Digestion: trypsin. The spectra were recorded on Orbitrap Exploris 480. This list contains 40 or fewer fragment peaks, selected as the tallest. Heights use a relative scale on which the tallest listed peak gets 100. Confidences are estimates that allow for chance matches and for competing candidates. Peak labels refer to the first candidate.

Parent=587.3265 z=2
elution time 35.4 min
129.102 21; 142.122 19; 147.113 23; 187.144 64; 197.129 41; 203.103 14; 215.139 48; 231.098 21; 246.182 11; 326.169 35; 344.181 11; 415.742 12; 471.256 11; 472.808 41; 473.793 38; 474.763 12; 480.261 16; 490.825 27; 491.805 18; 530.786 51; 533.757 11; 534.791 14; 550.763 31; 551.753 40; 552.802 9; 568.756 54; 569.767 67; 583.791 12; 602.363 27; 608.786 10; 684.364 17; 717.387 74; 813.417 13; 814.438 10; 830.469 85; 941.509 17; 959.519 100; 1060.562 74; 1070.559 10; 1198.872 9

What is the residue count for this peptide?
Its length is 10 residues.

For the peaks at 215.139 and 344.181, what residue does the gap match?
The residue matching the gap of 129.042 is glutamate (E), residue mass 129.043.

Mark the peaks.
y(1) 147.113; y(2) 246.182; y(5) 602.363; y(6) 717.387; y(7) 830.469; y(7)^2+ 415.742; y(8) 959.519; y(8)^2+ 480.261; y(9) 1060.562; y(9)^2+ 530.786; b(2) 215.139; b(3) 344.181; y(1)-H2O 129.102; y(8)-H2O 941.509; y(8)-H2O^2+ 471.256; b(2)-H2O 197.129; b(3)-H2O 326.169; a(2) 187.144; internal TE-CO 203.103; internal TE 231.098

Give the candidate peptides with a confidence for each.
ITEIDNNKVK
ID confidence: 0.99

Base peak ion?
m/z 959.519 is due to y(8), that is, the last 8 residues (EIDNNKVK), charge 1+.